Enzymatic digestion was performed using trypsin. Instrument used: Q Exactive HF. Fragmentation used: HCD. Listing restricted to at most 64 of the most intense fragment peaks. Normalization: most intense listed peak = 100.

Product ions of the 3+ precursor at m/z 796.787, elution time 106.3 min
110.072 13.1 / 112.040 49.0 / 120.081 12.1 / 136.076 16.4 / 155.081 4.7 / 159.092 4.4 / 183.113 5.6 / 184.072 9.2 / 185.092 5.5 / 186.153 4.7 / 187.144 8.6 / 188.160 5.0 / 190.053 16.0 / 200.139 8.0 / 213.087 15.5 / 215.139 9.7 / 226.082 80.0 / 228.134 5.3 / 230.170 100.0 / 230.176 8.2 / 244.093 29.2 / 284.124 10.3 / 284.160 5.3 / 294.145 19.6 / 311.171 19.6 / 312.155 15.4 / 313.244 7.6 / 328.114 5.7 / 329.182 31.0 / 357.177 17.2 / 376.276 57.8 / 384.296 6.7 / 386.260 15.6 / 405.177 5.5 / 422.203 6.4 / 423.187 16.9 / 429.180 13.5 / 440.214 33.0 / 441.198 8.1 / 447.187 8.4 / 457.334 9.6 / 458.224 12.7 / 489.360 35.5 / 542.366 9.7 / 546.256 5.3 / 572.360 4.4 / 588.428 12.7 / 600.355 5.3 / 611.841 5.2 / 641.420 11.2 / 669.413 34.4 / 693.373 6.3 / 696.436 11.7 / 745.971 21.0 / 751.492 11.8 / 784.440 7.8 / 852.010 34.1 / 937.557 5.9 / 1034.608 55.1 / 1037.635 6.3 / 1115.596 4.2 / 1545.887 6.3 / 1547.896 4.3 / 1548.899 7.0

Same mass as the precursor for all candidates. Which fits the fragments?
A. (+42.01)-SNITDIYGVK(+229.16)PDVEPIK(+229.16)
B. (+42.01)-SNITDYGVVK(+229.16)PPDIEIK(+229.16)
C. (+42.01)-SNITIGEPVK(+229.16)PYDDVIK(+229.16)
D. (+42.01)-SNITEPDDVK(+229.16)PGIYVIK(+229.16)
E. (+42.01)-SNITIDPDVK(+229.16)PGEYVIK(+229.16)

Chosen: E ((+42.01)-SNITIDPDVK(+229.16)PGEYVIK(+229.16)). Matches among the b and y ions: 6 for A, 5 for B, 6 for C, 7 for D and 12 for E.

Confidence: very high, 99%
Matched peaks: imm Y = 136.076, int(PG) = 155.081, int(DP-CO) = 185.092, int(IT-CO) = 187.144, int(NI-CO) = 200.139, int(DP) = 213.087, int(IT) = 215.139, b2-H2O = 226.082, int(NI) = 228.134, intact tag = 230.170, b2 = 244.093, int(PGE) = 284.124, int(PDV) = 312.155, int(DPD) = 328.114, a3 = 329.182, b3 = 357.177, y1 = 376.276, b4-H2O = 440.214, b4-NH3 = 441.198, int(PGEY) = 447.187, int(VK(+229.16)) = 457.334, b4 = 458.224, y2 = 489.360, int(PGEYV) = 546.256, int(DVK(+229.16)) = 572.360, y3 = 588.428, int(PDVK(+229.16)) = 669.413, y8^2 = 696.436, y9^2 = 745.971, y4 = 751.492, y11^2 = 852.010, y6 = 937.557, y7 = 1034.608